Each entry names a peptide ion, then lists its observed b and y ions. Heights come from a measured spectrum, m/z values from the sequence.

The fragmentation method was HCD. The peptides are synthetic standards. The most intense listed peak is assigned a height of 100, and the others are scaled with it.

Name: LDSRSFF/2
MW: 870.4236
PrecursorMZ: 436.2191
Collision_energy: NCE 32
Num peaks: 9
166.0863 15 y1
229.1183 7 b2
313.1547 3 y2
472.2514 3 b4
556.2878 2 y4
559.2834 5 b5
643.3198 78 y5
706.3519 9 b6
758.3468 100 y6

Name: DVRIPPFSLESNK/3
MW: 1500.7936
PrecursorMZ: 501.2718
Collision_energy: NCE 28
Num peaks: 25
147.1128 5 y1
215.1026 1 b2
242.6475 2 b4++
261.1557 4 y2
291.1739 100 b5++
295.6609 7 y5++
339.1768 6 y6++
339.7003 56 b6++
348.1878 16 y3
371.2037 7 b3
413.2345 9 b7++
456.7505 10 b8++
461.2375 2 y8++
477.2303 39 y4
484.2878 61 b4
509.7638 14 y9++
581.3406 8 b5
590.3144 27 y5
644.3564 5 y11++
677.3464 69 y6
678.3513 20 b12++
824.4149 20 y7
825.4617 22 b7
912.4938 10 b8
921.4677 10 y8

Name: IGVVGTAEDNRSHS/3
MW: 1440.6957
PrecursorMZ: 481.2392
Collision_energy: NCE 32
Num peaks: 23
106.0499 4 y1
171.1128 41 b2
243.1088 9 y2
270.1812 32 b3
300.6461 5 y5++
330.1408 3 y3
358.1595 2 y6++
369.2496 2 b4
422.6808 5 y7++
458.1994 22 y8++
486.2419 4 y4
508.7232 24 y9++
537.2339 100 y10++
586.7682 74 y11++
600.2849 23 y5
636.3024 7 y12++
664.8131 33 y13++
715.3118 21 y6
844.3544 27 y7
915.3915 29 y8
1016.4391 9 y9
1073.4607 35 y10
1172.5291 5 y11

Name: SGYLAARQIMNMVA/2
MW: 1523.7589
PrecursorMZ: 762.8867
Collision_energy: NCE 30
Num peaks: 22
145.0608 3 b2
189.1234 26 y2
308.1241 64 b3
320.1638 4 y3
421.2082 16 b4
424.2247 22 b8++
480.7667 39 b9++
492.2453 14 b5
546.2869 34 b10++
563.2824 6 b6
603.3084 89 b11++
668.8287 100 b12++
719.3835 16 b7
847.4421 30 b8
960.5261 70 b9
962.4910 6 y8
1033.5281 15 y9
1091.5667 59 b10
1104.5652 16 y10
1205.6095 85 b11
1217.6493 4 y11
1336.6500 59 b12

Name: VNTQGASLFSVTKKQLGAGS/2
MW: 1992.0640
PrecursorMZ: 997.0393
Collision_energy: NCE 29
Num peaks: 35
163.0713 5 y2
214.1186 74 b2
234.1084 7 y3
291.1299 7 y4
315.1663 44 b3
404.2140 33 y5
443.2249 21 b4
500.2463 13 b5
532.2725 23 y6
571.2834 21 b6
658.3155 13 b7
660.3675 62 y7
711.9012 15 y14++
747.4197 7 y15++
771.3995 13 b8
775.9305 30 y16++
788.4625 36 y8
795.4359 28 b15++
839.9598 26 y17++
851.9780 36 b16++
880.4887 13 b17++
889.5101 82 y9
890.4836 100 y18++
916.0073 33 b18++
918.4680 8 b9
944.5180 20 b19++
947.5051 23 y19++
1075.6106 89 y11
1222.6790 80 y12
1335.7631 31 y13
1422.7952 51 y14
1461.8060 25 b14
1493.8323 11 y15
1550.8536 34 y16
1589.8646 10 b15

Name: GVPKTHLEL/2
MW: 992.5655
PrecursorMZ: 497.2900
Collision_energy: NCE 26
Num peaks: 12
132.1019 2 y1
157.0972 8 b2
261.1445 2 y2
367.2214 2 b7++
419.2451 100 y7++
431.7427 14 b8++
511.2875 1 y4
612.3351 3 y5
620.3515 4 b6
733.4355 4 b7
740.4301 2 y6
837.4828 31 y7

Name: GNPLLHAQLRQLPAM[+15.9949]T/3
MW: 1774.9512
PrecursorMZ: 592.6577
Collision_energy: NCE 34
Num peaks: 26
120.0655 99 y1
172.0717 82 b2
267.1009 52 y2
269.1244 58 b3
338.1380 6 y3
382.2085 38 b4
435.1908 35 y4
472.7693 7 b9++
495.2926 18 b5
550.8198 18 b10++
614.8491 48 b11++
632.3515 24 b6
641.3403 9 y11++
671.3911 100 b12++
703.3886 10 b7
719.9175 29 b13++
755.4361 74 b14++
802.9507 20 y14++
828.9538 5 b15++
831.4471 5 b8
832.4346 5 y7
944.5312 7 b9
945.5186 7 y8
1144.6143 11 y10
1281.6732 7 y11
1341.7750 5 b12

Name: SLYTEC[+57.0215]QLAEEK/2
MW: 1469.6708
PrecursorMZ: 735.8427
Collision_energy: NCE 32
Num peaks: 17
147.1128 13 y1
201.1234 59 b2
276.1554 24 y2
364.1867 13 b3
405.1980 21 y3
439.2078 4 y7++
465.2344 6 b4
476.2351 53 y4
554.2530 4 y9++
589.3192 30 y5
594.2770 1 b5
635.7846 4 y10++
717.3777 16 y6
877.4084 63 y7
1006.4510 65 y8
1107.4987 100 y9
1270.5620 51 y10